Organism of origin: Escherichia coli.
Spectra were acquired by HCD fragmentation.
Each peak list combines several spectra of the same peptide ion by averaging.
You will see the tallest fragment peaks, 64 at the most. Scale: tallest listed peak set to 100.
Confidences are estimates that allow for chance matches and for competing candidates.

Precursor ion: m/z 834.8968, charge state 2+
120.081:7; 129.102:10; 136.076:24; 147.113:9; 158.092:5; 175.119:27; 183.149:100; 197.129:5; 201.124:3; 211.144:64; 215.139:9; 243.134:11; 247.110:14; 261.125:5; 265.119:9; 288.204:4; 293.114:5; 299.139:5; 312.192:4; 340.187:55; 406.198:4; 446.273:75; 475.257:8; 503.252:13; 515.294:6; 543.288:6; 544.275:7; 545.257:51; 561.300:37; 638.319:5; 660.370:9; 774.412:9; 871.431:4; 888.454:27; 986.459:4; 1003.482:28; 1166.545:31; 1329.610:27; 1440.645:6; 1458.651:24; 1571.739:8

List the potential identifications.
PLEYYDNNVN[+0.9840]GTLR - firm, 99%

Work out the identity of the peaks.
immonium Y 136.076 | y1-NH3+ 158.092 | y1+ 175.119 | a2+ 183.149 | internal TL-H2O 197.129 | b2+ 211.144 | internal TL 215.139 | internal LE 243.134 | internal EY-CO 265.119 | y2+ 288.204 | internal EY 293.114 | a3+ 312.192 | b3+ 340.187 | internal LEY 406.198 | y4+ 446.273 | a4+ 475.257 | b4+ 503.252 | y5-H2O+ 543.288 | y5-NH3+ 544.275 | y5+ 561.300 | y6+ 660.370 | y7+ 774.412 | y8-NH3+ 871.431 | y8+ 888.454 | y9-NH3+ 986.459 | y9+ 1003.482 | y10+ 1166.545 | y11+ 1329.610 | y12-H2O+ 1440.645 | y12+ 1458.651 | y13+ 1571.739

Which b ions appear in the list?
b2, b3 and b4.

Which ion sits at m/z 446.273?
m/z 446.273 is labelled y4+, which refers to the last 4 residues (GTLR), charge 1+.